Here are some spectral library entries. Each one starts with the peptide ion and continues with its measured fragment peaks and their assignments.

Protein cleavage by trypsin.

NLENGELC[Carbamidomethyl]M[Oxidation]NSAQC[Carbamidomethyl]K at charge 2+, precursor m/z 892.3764
> (126.283 0.067)
> (129.102 0.291) (y1-H2O+)
> (130.087 0.099) (y1-NH3+)
> (147.112 0.159) (y1+)
> (154.203 0.068)
> (155.117 0.091)
> (175.119 0.298)
> (186.076 0.082)
> (200.139 1.000) (a2+)
> (204.087 0.136)
> (211.106 0.114) (b2-NH3+)
> (228.134 0.967) (b2+)
> (275.171 0.074)
> (289.136 0.087)
> (307.144 0.646) (y2+)
> (357.177 0.306) (b3+)
> (417.193 0.077) (y3-H2O+)
> (435.201 0.132) (y3+)
> (506.237 0.126) (y4+)
> (511.218 0.084) (b5-NH3+)
> (593.269 0.304) (y5+)
> (623.227 0.077)
> (707.310 0.121) (y6+)
> (715.321 0.085)
> (746.378 0.137)
> (747.391 0.111)
> (850.346 0.088)
> (853.902 0.101)
> (854.365 0.135)
> (859.429 0.101)
> (882.419 0.151)
> (882.903 0.459)
> (883.895 0.119)
> (905.499 0.080)
> (932.481 0.144)
> (933.478 0.330)
> (950.370 0.133)
> (1014.376 0.681) (y8+)
> (1015.367 0.260)
> (1060.570 0.095)
> (1061.587 0.080)
> (1063.472 0.137)
> (1127.476 0.549) (y9+)
> (1128.457 0.091)
> (1249.546 0.123)
> (1256.490 0.084) (y10+)
> (1305.639 0.090)
> (1313.513 0.273) (y11+)
> (1364.573 0.115)
> (1427.575 0.372) (y12+)
> (1492.595 0.101)
> (1557.608 0.116)
Confidence: confident

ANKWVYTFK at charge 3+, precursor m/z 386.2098
> (84.081 0.320) (immonium K-NH3)
> (86.097 1.000)
> (101.107 0.048) (immonium K)
> (120.081 0.401) (immonium F)
> (129.102 0.794) (y1-H2O+)
> (129.113 0.029)
> (130.065 0.229)
> (130.086 0.243) (y1-NH3+)
> (136.076 0.837) (immonium Y)
> (141.065 0.085)
> (143.118 0.095)
> (147.113 0.512) (y1+)
> (157.133 0.116)
> (159.091 0.141) (immonium W)
> (169.061 0.044) (b2-NH3+)
> (169.133 0.050)
> (171.113 0.051)
> (175.086 0.030)
> (175.119 0.144)
> (184.110 0.071)
> (185.127 0.054)
> (185.164 0.228)
> (199.180 0.073)
> (200.138 0.027)
> (201.123 0.145)
> (207.112 0.026)
> (209.091 0.095)
> (213.159 0.050)
> (215.139 0.352)
> (221.129 0.126)
> (226.119 0.142)
> (236.636 0.080)
> (244.165 0.050)
> (247.107 0.054) (YT-H2O internal)
> (255.146 0.028)
> (263.662 0.027)
> (265.117 0.084) (YT internal)
> (277.657 0.143)
> (279.648 0.060) (y4++)
> (286.171 0.325)
> (294.180 0.414) (y2+)
> (297.157 0.049) (b3-NH3+)
> (314.180 0.088) (b3+)
> (325.196 0.052)
> (394.175 0.054)
> (395.229 0.369) (y3+)
> (398.250 0.026)
> (406.728 0.079)
> (429.223 0.065) (NKW internal)
> (430.300 0.029)
> (482.250 0.027) (b4-H2O+)
> (486.272 0.028) (y7++)
> (498.336 0.055)
> (500.255 0.163) (b4+)
> (540.284 0.095) (y4-H2O+)
> (554.305 0.029)
> (558.291 0.373) (y4+)
> (559.344 0.117)
> (582.299 0.031) (b5-NH3+)
> (587.353 0.055)
> (599.324 0.081) (b5+)
> (657.353 0.084) (y5+)
> (672.427 0.064)
> (843.437 0.126) (y6+)
Confidence: confident

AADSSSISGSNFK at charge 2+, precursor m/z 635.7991
> (110.071 0.132)
> (113.071 0.060)
> (115.087 0.628) (a2+)
> (120.081 0.142) (immonium F)
> (129.102 0.872) (y1-H2O+)
> (130.086 0.170) (y1-NH3+)
> (133.043 0.133)
> (136.076 0.980)
> (143.082 0.885) (b2+)
> (143.118 0.059)
> (147.113 0.472) (y1+)
> (161.075 0.071)
> (173.128 0.146) (SI-CO internal)
> (175.071 0.068) (SS internal)
> (175.119 0.305)
> (186.124 0.246)
> (187.071 0.138) (AD internal)
> (200.103 0.071)
> (201.124 0.064) (SI internal)
> (203.065 0.216) (DS internal)
> (207.112 0.071)
> (214.118 0.078)
> (258.108 0.500) (b3+)
> (260.196 0.186)
> (271.139 0.144)
> (272.088 0.073)
> (274.103 0.069) (ADS internal)
> (294.180 0.177) (y2+)
> (300.119 0.058)
> (327.127 0.065) (b4-H2O+)
> (345.139 0.215) (b4+)
> (359.119 0.058)
> (361.188 0.061)
> (369.140 0.061)
> (389.241 0.073)
> (408.224 0.075) (y3+)
> (454.719 0.070)
> (458.750 0.078)
> (459.248 0.186)
> (529.282 0.061)
> (543.786 0.066)
> (552.278 0.376) (y5+)
> (604.315 0.219)
> (604.806 0.201)
> (639.312 1.000) (y6+)
> (752.396 0.444) (y7+)
> (811.409 0.155)
> (812.398 0.055)
> (821.409 0.067) (y8-H2O+)
> (839.425 0.660) (y8+)
> (887.465 0.057)
> (895.451 0.062)
> (907.419 0.055)
> (908.437 0.267)
> (915.483 0.066)
> (916.494 0.261)
> (917.498 0.323)
> (926.458 0.429) (y9+)
> (927.447 0.198)
> (977.431 0.074)
> (1013.484 0.385) (y10+)
> (1057.553 0.079)
> (1111.508 0.060)
> (1128.515 0.420) (y11+)
Confidence: confident